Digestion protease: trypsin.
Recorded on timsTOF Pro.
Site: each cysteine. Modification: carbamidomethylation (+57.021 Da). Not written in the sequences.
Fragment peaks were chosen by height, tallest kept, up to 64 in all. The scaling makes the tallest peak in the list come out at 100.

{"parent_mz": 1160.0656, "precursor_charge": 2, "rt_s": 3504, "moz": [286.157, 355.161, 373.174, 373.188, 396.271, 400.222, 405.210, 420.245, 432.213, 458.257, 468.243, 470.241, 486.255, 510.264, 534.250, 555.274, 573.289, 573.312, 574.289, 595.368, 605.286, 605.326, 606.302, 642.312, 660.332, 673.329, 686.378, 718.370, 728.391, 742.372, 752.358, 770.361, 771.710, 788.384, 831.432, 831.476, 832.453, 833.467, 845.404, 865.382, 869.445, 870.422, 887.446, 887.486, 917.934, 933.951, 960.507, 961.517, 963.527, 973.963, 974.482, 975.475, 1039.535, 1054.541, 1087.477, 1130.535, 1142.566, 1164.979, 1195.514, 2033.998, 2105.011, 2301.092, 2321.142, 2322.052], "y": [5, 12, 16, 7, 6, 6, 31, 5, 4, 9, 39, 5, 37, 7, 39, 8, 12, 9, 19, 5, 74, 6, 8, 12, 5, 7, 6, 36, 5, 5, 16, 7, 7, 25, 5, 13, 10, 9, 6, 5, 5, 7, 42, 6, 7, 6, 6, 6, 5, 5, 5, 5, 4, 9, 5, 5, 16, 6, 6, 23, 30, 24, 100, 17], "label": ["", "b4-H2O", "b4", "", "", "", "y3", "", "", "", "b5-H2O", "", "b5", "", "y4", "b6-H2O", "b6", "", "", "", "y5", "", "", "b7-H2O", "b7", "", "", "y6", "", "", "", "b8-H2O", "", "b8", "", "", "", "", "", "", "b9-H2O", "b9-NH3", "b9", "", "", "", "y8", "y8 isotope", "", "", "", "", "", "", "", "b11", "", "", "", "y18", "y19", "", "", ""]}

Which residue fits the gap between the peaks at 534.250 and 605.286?
Peak-to-peak difference 71.036; matches alanine (A), residue mass 71.037.

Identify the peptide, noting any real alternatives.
{"DVASLSSQVQDTQELLAEETR": "99%"}

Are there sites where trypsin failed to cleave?
No.